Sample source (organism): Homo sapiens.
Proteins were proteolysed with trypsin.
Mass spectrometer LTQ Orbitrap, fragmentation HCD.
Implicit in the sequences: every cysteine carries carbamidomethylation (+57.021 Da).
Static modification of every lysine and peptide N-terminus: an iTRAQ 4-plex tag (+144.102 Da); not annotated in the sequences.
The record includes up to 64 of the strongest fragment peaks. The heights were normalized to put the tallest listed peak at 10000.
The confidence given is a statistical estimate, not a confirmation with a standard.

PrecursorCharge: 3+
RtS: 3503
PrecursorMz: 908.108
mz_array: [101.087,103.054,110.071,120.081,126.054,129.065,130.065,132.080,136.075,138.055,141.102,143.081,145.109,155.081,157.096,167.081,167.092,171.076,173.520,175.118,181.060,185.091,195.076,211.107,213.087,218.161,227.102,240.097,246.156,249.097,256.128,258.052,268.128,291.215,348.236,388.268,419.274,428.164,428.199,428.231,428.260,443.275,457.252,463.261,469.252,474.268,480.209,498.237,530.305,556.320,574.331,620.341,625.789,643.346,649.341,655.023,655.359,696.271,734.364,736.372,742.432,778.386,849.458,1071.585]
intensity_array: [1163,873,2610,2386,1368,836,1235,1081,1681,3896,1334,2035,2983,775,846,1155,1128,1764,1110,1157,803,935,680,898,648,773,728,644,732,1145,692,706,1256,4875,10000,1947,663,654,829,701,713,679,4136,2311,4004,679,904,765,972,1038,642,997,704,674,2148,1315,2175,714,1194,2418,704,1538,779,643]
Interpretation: TQTVCNFTDGALVQHQEWDGK, probability 0.90
PTMs: only the fixed ones
Calculated mass: 2721.3060 Da
Intensity explained: 40%
Cleavages seen: 8 of 20
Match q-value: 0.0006
Precursor neutral mass: 2721.302 Da
Residues the ladder does not order: Q2-V4, N6-Q16
Fragment assignments: immonium H 110.071, immonium F 120.081, whole tag 145.109, a_1 218.161, b_1 246.156, y_1 291.215, y_2 348.236, b_3-H2O 457.252, y_3 463.261, b_4-H2O 556.320, b_4 574.331, y_4 649.341, b_5 734.364, y_5 778.386